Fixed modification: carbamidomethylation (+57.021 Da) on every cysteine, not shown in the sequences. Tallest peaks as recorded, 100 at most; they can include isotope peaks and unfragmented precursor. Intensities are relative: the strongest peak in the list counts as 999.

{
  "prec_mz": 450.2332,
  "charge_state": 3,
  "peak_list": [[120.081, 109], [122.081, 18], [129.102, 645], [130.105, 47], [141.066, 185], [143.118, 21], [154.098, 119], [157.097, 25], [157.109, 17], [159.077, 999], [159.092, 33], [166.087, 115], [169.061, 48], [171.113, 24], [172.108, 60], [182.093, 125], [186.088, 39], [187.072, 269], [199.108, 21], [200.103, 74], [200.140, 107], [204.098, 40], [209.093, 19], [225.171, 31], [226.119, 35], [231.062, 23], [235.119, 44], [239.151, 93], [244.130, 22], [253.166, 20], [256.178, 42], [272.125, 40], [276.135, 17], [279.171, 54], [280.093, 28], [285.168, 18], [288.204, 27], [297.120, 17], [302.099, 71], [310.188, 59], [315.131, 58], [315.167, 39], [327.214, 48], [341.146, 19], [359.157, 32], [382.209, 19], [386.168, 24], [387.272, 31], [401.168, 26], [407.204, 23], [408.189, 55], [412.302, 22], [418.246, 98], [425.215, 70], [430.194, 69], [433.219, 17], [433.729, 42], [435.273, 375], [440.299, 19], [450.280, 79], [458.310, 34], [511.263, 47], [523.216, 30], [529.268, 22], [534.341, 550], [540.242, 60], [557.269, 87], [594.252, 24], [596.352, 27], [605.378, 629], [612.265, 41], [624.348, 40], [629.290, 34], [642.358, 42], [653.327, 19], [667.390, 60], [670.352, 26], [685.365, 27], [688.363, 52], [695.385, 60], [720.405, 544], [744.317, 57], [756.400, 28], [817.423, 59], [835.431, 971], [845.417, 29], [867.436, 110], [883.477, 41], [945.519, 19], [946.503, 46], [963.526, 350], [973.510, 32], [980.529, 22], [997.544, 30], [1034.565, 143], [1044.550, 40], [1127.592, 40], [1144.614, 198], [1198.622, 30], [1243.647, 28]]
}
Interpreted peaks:
  120.081 immonium F
  143.118 internal-AV-CO
  159.077 a(2)
  166.087 y(1)
  169.061 b(2)-H2O
  171.113 internal-AV
  172.108 internal-AQ-CO
  187.072 b(2)
  200.103 internal-AQ
  200.140 internal-AK
  231.062 internal-DD
  244.130 internal-KD
  256.178 internal-VR
  279.171 y(2)
  297.120 b(3)-H2O
  302.099 internal-DDA
  315.131 b(3)
  315.167 internal-AKD
  327.214 internal-AVR
  359.157 internal-KDD
  386.168 b(4)
  401.168 internal-DDAV
  418.246 y(3)-NH3
  430.194 internal-AKDD
  435.273 y(3)
  440.299 internal-AVRL
  534.341 y(4)
  605.378 y(5)
  612.265 b(6)-NH3
  629.290 b(6)
  720.405 y(6)
  744.317 b(7)
  817.423 y(7)-H2O
  835.431 y(7)
  945.519 y(8)-H2O
  946.503 y(8)-NH3
  963.526 y(8)
  1034.565 y(9)
  1144.614 y(10)-H2O
Interpretation: DAQAKDDAVRLF
Probability correct: 0.99
Modified residues: none | Theoretical neutral mass: 1347.6783 Da | Precursor mass error: -0.4 ppm | Explained intensity: 67% | Bonds covered: 10 of 11 | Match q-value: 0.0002 | Protein: Annexin (nex-1, G5EEA8) | Protein's organism: Caenorhabditis elegans | Neutral mass: 1347.678 Da | Peptide ends: one end was not made by the enzyme | Stretches of unproven order: D1-A2

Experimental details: Biological source: Caenorhabditis elegans. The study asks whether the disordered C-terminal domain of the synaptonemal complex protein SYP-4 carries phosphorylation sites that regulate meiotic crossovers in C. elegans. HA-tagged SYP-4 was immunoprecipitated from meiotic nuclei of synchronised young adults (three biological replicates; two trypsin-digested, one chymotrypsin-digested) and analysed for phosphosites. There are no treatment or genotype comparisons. Sample conditions: strain: syp-4::ha(ie29); gfp::cosa-1(meIs8); genotype: HA-tagged SYP-4, GFP-tagged COSA-1; material: meiotic nuclei from germline; time: young adult (48 hours after L1); medium: peptone-enriched nematode growth medium with E. coli OP50; treatment: bait: anti-HA antibody (SYP-4::HA); extract: anti-HA immunoprecipitation, in-gel digestion. The sample was digested using chymotrypsin.